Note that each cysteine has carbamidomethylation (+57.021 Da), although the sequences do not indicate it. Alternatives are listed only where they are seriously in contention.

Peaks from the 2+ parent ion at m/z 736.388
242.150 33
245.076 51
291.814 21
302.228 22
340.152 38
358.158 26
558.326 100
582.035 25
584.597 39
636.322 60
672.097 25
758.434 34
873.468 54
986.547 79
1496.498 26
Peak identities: 242.150 int. LQ, 245.076 b2, 340.152 b3-H2O, 358.158 b3, 558.326 y6, 758.434 y7, 873.468 y8, 986.547 y9
Matches:
- EDLQLDK(+72.02)PASGVK | 75%
- another sequence or form | 25%
Measured neutral mass: 1470.761 Da

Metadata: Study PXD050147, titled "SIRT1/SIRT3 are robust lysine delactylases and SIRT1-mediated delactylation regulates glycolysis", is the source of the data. Species of origin: Homo sapiens. Peptides were produced with trypsin as the protease. How were the spectra acquired? On Q Exactive HF, using HCD.